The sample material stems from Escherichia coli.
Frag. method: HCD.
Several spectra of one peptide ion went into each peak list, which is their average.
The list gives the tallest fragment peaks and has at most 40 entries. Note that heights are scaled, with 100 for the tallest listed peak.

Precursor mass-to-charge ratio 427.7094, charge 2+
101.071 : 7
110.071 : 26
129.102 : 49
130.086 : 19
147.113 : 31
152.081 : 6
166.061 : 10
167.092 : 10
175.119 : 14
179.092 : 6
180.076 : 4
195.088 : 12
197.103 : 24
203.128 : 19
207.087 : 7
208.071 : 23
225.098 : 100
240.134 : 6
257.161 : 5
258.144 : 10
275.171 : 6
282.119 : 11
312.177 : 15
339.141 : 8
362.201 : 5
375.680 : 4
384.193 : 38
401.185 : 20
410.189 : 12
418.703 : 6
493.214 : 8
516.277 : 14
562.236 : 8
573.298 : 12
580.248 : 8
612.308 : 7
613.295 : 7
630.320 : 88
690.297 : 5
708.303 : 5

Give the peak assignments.
147.113 y1; 275.171 y2; 362.201 y3; 516.277 y5; 573.298 y6; 630.320 y7; 384.193 y8++; 225.098 b2; 282.119 b3; 339.141 b4; 493.214 b6; 580.248 b7; 708.303 b8; 129.102 y1-H2O; 130.086 y1-NH3; 257.161 y2-H2O; 258.144 y2-NH3; 612.308 y7-H2O; 613.295 y7-NH3; 375.680 y8-NH3++; 207.087 b2-H2O; 562.236 b7-H2O; 690.297 b8-H2O; 197.103 a2; 418.703 prec-H2O++; 167.092 int HG-CO; 195.088 int HG; 101.071 imm(Q); 110.071 imm(H)

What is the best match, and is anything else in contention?
SHGGPGSQK 99%

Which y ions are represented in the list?
y1, y2, y3, y5, y6, y7 and y8.

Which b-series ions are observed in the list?
b2, b3, b4, b6, b7 and b8.